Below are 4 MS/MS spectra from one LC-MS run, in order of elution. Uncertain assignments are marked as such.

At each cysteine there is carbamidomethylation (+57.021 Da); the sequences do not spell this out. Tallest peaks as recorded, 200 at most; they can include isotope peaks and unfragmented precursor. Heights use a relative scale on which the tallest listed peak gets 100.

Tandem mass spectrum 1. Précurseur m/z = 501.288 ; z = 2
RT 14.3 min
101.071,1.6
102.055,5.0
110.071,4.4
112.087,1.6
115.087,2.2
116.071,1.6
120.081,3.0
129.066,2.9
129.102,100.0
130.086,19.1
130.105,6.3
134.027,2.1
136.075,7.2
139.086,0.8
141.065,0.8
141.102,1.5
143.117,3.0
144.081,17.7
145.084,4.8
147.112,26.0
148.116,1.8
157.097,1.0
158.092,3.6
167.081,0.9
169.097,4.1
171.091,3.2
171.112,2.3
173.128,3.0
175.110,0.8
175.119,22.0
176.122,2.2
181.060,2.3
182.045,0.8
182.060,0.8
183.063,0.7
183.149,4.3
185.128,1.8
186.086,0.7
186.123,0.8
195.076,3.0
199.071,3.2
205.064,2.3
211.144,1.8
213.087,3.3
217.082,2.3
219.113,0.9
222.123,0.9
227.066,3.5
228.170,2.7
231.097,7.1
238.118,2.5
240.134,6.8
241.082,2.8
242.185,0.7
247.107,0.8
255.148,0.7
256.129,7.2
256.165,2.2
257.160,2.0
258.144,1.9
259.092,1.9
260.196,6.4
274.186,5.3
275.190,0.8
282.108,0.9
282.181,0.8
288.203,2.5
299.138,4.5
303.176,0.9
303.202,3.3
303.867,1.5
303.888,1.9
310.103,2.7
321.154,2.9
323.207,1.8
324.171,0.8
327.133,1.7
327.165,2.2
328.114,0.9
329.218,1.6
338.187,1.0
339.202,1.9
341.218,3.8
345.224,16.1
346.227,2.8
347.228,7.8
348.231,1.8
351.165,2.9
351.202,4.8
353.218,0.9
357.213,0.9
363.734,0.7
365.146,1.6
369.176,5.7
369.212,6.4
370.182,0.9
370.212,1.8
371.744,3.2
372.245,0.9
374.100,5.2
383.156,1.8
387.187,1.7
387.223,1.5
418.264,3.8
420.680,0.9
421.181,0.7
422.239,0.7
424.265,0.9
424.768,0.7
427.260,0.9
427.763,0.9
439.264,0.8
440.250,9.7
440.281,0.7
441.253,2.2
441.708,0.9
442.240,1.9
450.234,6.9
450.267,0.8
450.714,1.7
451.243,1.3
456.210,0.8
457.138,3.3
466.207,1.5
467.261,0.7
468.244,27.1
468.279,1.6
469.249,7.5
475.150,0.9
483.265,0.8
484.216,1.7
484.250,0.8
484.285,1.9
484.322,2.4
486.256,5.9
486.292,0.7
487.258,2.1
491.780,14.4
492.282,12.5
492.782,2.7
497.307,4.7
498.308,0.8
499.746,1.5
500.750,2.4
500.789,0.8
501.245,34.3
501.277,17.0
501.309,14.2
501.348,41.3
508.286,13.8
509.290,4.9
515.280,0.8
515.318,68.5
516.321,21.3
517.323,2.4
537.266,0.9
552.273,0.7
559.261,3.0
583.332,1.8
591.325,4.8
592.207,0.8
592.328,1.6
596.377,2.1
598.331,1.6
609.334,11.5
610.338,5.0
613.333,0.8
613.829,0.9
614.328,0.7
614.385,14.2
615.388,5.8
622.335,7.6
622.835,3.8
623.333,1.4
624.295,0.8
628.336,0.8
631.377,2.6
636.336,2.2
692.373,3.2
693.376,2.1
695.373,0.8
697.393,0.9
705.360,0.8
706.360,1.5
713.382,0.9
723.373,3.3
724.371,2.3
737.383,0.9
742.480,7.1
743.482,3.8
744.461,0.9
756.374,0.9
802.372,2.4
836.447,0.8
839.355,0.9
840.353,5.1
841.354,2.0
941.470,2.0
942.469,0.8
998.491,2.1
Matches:
* EEKVPASLK with an M+1 precursor, almost certain, 99%
Elemental formula: C44H77N11O15
Protein: Triadin (TRDN, Q13061)
Location: 480-488
Species: Homo sapiens
Residues the ladder does not order: none
Peak annotations:
y1-H2O	129.102
y5	515.318
b4-H2O	468.244
y1	147.112
y5 isotope	516.321
y1-NH3	130.086
p-H2O²⁺	491.780
y6	614.385
p-H2O²⁺ isotope	492.282
y3	347.228
b4-H2O isotope	469.249
internal-PAS	256.129
y7	742.480
a2	231.097
y2	260.196
internal-PASL	369.212
y1-H2O isotope	130.105
b4	486.256
y6 isotope	615.388
b3-H2O	369.176
a1	102.055
y5-H2O	497.307
y7 isotope	743.482
y4	418.264
b7-H2O	723.373
y7²⁺	371.744
b2-H2O	241.082
p-H2O²⁺ 2nd isotope	492.782
internal-PAS-H2O	238.118
y5 2nd isotope	517.323
b7-H2O isotope	724.371
b6-H2O	636.336
b4 isotope	487.258
y6-H2O	596.377
b2	259.092
internal-EKV-H2O	339.202
y3 isotope	348.231
y1 isotope	148.116
internal-PASL isotope	370.212
b3	387.187
y3-H2O	329.218
internal-EKV	357.213
y8-H2O²⁺	427.260
b3-H2O isotope	370.182
y7²⁺ isotope	372.245
y8-H2O²⁺ isotope	427.763
y5-H2O isotope	498.308
b8-H2O	836.447
p²⁺	500.789
y2-H2O	242.185

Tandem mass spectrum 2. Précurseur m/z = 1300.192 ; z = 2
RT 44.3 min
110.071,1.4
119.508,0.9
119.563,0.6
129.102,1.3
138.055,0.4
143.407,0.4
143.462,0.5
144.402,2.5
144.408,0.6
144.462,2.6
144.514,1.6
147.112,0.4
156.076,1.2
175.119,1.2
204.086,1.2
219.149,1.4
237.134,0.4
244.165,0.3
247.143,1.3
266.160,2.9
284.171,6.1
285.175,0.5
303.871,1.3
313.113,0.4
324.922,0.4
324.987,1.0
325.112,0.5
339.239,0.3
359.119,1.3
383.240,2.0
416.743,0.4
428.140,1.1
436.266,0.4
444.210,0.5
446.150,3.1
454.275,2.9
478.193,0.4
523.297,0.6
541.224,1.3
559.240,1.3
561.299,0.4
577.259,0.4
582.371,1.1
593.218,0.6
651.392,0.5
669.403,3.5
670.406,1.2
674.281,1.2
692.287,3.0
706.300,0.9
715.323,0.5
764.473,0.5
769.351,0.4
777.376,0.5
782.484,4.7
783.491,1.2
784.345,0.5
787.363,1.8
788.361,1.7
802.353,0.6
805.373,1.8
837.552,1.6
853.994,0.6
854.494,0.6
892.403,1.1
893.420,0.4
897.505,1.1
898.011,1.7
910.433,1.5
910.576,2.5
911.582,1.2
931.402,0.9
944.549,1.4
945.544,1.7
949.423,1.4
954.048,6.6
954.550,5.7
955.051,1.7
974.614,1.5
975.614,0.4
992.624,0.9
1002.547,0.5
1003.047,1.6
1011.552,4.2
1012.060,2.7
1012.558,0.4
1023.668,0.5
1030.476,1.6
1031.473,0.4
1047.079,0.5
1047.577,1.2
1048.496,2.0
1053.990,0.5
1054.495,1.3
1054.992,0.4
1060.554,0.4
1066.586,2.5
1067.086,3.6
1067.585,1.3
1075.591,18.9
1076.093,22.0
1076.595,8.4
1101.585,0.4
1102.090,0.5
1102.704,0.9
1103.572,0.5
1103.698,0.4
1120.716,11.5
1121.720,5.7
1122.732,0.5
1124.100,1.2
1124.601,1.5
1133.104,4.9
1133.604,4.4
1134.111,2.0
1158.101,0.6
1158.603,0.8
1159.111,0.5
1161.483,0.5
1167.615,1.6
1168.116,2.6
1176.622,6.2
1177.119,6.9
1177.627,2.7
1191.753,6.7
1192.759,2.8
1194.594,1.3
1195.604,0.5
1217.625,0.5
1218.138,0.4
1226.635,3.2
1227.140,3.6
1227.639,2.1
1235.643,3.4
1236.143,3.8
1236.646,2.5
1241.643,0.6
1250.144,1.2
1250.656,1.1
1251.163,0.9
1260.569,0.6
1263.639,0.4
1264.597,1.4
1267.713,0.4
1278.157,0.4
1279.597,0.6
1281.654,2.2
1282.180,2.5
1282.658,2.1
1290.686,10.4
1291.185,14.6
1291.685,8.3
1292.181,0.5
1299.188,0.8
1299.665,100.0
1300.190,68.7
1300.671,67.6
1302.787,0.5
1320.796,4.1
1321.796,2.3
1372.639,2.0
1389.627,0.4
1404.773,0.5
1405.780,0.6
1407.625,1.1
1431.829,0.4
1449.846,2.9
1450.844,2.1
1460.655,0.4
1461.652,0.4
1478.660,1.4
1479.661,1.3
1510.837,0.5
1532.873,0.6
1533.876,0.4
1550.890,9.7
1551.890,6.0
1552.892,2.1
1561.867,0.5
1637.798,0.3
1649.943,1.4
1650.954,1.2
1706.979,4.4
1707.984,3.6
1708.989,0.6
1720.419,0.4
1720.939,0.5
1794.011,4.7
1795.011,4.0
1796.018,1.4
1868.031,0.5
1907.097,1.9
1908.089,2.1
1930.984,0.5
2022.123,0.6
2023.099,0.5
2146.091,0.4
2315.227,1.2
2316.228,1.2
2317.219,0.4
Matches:
* VFSN(deam)GADLSGVTEEAPLKLSKAVHK with an M+1 precursor, highly likely, 90%
Elemental formula: C115H188N30O38
Protein: Alpha-1-antitrypsin (SERPINA1, P01009)
Location: 335-359
Species: Homo sapiens
Residues the ladder does not order: none
Peak annotations:
y21²⁺ isotope	1076.093
y21²⁺	1075.591
p-H2O²⁺ isotope	1291.185
y10	1120.716
p-H2O²⁺	1290.686
y14	1550.890
y21²⁺ 2nd isotope	1076.595
p-H2O²⁺ 2nd isotope	1291.685
y23²⁺ isotope	1177.119
y11	1191.753
y18²⁺	954.048
y23²⁺	1176.622
y2	284.171
y14 isotope	1551.890
y10 isotope	1121.720
y18²⁺ isotope	954.550
y22²⁺	1133.104
y7	782.484
y17	1794.011
y16	1706.979
y22²⁺ isotope	1133.604
y19²⁺	1011.552
y12	1320.796
y17 isotope	1795.011
y16 isotope	1707.984
y21-NH3²⁺	1067.086
b24²⁺ isotope	1227.140
y6	669.403
b24²⁺	1226.635
b7	692.287
y4	454.275
y2-H2O	266.160
y13	1449.846
y11 isotope	1192.759
y19²⁺ isotope	1012.060
y23²⁺ 2nd isotope	1177.627
y23-NH3²⁺	1168.116
y8	910.576
y21-H2O²⁺	1066.586
y12 isotope	1321.796
b24²⁺ 2nd isotope	1227.639
y13 isotope	1450.844
y14 2nd isotope	1552.892
y18 isotope	1908.089
b11	1048.496
y22²⁺ 2nd isotope	1134.111
y3	383.240
y18	1907.097
b8-H2O	787.363
b8	805.373
y18-NH3²⁺	945.544
b8-H2O isotope	788.361
y18²⁺ 2nd isotope	955.051
y17²⁺ isotope	898.011
y23-H2O²⁺	1167.615
b11-H2O	1030.476
y19-NH3²⁺	1003.047
y22-H2O²⁺ isotope	1124.601
b10	949.423
y15	1649.943
a2	219.149
y17 2nd isotope	1796.018
b15	1478.660
immonium H	110.071
y1-H2O	129.102
y21-NH3²⁺ isotope	1067.585
internal-N(deam)GAD	359.119
b2	247.143
b15 isotope	1479.661
y24²⁺	1250.144
y8 isotope	911.582
b7-H2O	674.281
b23 isotope	2316.228
b23	2315.227
y15 isotope	1650.954
y22-H2O²⁺	1124.100
y6 isotope	670.406
y20²⁺ isotope	1047.577
y7 isotope	783.491
y24²⁺ isotope	1250.656
y5	582.371
y17²⁺	897.505
b9	892.403
b14	1407.625
y10-H2O	1102.704
y24²⁺ 2nd isotope	1251.163
b23²⁺ isotope	1158.603
y16 2nd isotope	1708.989
y24-NH3²⁺	1241.643
y14-H2O	1532.873
y16²⁺ isotope	854.494
b23²⁺	1158.101
b13-H2O	1260.569
y19	2022.123
y16²⁺	853.994
y19-H2O²⁺	1002.547
y10 2nd isotope	1122.732
y20²⁺	1047.079
b23²⁺ 2nd isotope	1159.111
y12-H2O	1302.787
y7-H2O	764.473
y6-H2O	651.392
b24-H2O²⁺	1217.625
y9	1023.668
a8	777.376
y2 isotope	285.175
p-H2O²⁺ 3rd isotope	1292.181
y13-H2O	1431.829
y14-H2O isotope	1533.876
internal-VH	237.134
b6	577.259
b23 2nd isotope	2317.219
b11-H2O isotope	1031.473
b15-H2O	1460.655
y19²⁺ 2nd isotope	1012.558
b15-H2O isotope	1461.652
b14-H2O	1389.627
y10-H2O isotope	1103.698
y1	147.112
y4-H2O	436.266
internal-PLK	339.239

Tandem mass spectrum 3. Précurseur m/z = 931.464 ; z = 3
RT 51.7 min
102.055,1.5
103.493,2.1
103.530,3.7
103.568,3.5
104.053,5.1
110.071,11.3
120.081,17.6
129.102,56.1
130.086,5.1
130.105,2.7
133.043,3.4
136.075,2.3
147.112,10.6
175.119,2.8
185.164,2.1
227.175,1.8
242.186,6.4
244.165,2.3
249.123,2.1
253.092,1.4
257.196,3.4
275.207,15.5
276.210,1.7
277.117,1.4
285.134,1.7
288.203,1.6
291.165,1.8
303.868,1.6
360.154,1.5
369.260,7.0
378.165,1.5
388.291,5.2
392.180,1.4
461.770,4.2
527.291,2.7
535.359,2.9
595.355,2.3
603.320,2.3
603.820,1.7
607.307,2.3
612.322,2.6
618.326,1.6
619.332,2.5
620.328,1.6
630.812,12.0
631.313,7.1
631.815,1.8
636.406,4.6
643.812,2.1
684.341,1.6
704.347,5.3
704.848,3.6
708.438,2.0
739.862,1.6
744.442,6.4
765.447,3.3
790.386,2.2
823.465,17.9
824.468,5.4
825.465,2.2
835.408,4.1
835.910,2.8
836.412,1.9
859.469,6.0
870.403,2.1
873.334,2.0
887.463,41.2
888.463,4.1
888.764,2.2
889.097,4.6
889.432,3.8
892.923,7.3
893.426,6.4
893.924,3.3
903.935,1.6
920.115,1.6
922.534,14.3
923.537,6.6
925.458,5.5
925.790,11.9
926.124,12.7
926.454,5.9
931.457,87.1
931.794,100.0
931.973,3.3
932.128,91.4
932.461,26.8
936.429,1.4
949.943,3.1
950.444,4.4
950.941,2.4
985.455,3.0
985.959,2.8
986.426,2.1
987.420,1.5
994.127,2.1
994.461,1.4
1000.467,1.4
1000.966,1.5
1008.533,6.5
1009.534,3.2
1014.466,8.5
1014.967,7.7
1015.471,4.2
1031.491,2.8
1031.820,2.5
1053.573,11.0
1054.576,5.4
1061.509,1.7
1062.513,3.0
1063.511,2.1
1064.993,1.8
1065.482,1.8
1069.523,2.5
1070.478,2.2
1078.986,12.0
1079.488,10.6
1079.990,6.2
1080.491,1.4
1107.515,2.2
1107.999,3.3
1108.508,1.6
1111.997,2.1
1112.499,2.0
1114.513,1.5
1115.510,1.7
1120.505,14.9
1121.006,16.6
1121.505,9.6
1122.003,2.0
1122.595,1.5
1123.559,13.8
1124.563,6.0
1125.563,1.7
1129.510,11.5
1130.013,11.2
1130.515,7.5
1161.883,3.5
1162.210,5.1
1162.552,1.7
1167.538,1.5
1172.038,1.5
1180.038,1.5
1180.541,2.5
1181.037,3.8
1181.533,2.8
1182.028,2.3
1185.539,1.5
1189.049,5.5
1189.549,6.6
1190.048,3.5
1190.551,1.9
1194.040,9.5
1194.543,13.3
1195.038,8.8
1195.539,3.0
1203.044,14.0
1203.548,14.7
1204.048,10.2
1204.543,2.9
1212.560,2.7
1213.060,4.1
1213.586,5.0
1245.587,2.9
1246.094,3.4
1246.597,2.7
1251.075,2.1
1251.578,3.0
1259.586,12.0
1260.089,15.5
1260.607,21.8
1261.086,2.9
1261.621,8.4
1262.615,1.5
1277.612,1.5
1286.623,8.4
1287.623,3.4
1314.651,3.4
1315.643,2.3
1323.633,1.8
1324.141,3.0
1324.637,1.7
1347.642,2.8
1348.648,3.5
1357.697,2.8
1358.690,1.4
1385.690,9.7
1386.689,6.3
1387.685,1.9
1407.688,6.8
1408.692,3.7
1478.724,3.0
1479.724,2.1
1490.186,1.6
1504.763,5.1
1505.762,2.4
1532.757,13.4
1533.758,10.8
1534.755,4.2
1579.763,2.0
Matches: no peptide assigned

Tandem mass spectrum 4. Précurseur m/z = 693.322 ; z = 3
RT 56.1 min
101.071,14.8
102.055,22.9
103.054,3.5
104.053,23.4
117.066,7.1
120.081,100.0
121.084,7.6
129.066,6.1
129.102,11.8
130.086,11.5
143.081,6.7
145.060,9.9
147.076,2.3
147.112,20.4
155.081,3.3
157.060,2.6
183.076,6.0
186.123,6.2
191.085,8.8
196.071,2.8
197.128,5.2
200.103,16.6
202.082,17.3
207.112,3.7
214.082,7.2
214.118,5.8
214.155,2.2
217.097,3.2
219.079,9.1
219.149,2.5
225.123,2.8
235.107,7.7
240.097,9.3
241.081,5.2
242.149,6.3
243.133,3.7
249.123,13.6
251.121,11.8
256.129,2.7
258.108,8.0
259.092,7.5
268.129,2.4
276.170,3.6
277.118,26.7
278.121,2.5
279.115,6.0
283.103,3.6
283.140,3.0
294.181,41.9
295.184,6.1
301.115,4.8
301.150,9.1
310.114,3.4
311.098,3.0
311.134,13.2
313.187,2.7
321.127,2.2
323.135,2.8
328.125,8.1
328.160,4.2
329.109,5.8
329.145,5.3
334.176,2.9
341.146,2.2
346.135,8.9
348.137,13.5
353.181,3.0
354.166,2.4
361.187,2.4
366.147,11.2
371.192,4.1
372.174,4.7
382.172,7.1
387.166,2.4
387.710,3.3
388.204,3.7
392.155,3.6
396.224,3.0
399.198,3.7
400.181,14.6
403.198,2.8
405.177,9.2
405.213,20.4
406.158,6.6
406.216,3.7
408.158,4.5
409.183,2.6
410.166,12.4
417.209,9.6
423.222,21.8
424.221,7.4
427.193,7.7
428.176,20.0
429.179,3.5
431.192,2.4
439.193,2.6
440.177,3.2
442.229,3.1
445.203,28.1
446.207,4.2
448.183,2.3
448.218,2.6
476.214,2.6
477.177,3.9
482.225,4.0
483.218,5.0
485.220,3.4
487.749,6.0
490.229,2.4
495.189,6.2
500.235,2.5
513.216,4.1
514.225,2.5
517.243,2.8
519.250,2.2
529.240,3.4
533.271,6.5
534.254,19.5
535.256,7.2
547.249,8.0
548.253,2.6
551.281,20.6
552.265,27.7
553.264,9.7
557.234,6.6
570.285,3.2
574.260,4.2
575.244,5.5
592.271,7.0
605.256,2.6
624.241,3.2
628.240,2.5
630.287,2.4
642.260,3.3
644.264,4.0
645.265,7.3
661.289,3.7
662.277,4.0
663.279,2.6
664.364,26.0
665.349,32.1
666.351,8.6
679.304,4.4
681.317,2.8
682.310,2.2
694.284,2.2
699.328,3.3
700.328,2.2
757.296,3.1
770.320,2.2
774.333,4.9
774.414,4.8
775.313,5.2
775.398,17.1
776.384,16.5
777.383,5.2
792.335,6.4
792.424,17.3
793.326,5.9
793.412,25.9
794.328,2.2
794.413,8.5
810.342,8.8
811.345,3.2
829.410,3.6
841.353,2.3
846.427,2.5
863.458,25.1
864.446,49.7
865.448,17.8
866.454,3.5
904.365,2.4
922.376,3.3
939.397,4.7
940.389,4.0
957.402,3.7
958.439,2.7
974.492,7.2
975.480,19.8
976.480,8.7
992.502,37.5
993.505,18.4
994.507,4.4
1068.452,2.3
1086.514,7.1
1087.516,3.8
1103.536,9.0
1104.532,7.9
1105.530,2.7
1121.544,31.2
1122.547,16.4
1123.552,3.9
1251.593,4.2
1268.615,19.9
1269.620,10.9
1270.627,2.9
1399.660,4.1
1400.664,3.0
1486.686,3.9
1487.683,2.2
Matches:
* GSSNVFSMFEQ(deam)AQIQEFK, more likely than not, 70%
* GSSNVFSMFEQAQ(deam)IQEFK, less likely, 15%
* GSSNVFSMFEQAQIQ(deam)EFK, less likely, 5%
Protein: Myosin regulatory light chain 2, atrial isoform (MYL7, Q01449)
Location: 21-38
Species: Homo sapiens
Peak annotations for the leading candidate:
immonium F	120.081
y2	294.181
y8	992.502
y9	1121.544
b5	445.203
y9-H2O²⁺	552.265
internal-FE	277.118
y5	664.364
y7	863.458
immonium M	104.053
immonium E	102.055
y3	423.222
y4	551.281
y1	147.112
y3-H2O	405.213
b5-NH3	428.176
y10	1268.615
y8-NH3	975.480
y4-NH3	534.254
y8 isotope	993.505
y6	792.424
internal-SN	202.082
y6-NH3	775.398
internal-AQ	200.103
y9 isotope	1122.547
immonium Q	101.071
internal-FE-CO	249.123
internal-FSM-H2O	348.137
internal-MF-CO	251.121
y1-H2O	129.102
y1-NH3	130.086
internal-FSM	366.147
y10 isotope	1269.620
b2	145.060
a5	417.209
internal-QE-H2O	240.097
internal-QEF	405.177
internal-SNV	301.150
internal-SM	219.079
y9-H2O	1103.536
b4	346.135
internal-SM-CO	191.085
b8	810.342
y8-NH3 isotope	976.480
b4-H2O	328.125
internal-QE	258.108
y9-H2O isotope	1104.532
b5-H2O	427.193
internal-FS	235.107
immonium F isotope	121.084
internal-EQ(deam)	259.092
b3-H2O	214.082
y4-NH3 isotope	535.256
y8-H2O	974.492
a2	117.066
b6	592.271
internal-FEQ(deam)	406.158
y4-H2O	533.271
b8-H2O	792.335
internal-QI	242.149
internal-NV-CO	186.123
internal-SMFE	495.189
y2 isotope	295.184
internal-MF	279.115
y8-H2O²⁺	487.749
b4-NH3	329.109
internal-NV	214.118
b6-NH3	575.244
internal-Q(deam)AQ	329.145
internal-EQ(deam)-H2O	241.081
y6-H2O	774.414
b9-H2O	939.397
internal-MFE	408.158
b7	679.304
y8 2nd isotope	994.507
y10-NH3	1251.593
b5 isotope	446.207
b6-H2O	574.260
internal-IQE	371.192
y11	1399.660
internal-FSMF	513.216
b7-NH3	662.277
y12	1486.686
y9 2nd isotope	1123.552
internal-FS-CO	207.112
b7-H2O	661.289
y3-H2O isotope	406.216
b9	957.402
y6-NH3²⁺	388.204
y2-H2O	276.170
b5-NH3 isotope	429.179
y6-H2O²⁺	387.710
internal-FS-H2O	217.097
b8 isotope	811.345
internal-Q(deam)AQI	442.229
internal-SNV-H2O	283.140
y11 isotope	1400.664
internal-IQE-H2O	353.181
internal-VFS	334.176
y10 2nd isotope	1270.627
y9-H2O 2nd isotope	1105.530
y16-H2O²⁺	958.439
internal-AQI	313.187
internal-SNVF	448.218
b7-NH3 isotope	663.279
internal-FE isotope	278.121
y7-NH3	846.427
internal-NVF	361.187
internal-QEF-H2O	387.166
b10-H2O	1068.452
internal-QI-CO	214.155
y12 isotope	1487.683

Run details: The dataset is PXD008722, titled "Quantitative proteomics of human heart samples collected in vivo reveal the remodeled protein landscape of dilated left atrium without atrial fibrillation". The sample was sourced from Homo sapiens. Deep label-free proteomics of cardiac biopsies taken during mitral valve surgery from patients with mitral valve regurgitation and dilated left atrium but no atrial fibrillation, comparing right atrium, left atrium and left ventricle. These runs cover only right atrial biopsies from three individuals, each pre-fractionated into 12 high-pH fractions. The sample: material: right atrium biopsy; clinical group: mitral valve regurgitation; fraction: 12. The digesting enzyme was trypsin. Acquired on Q Exactive with HCD.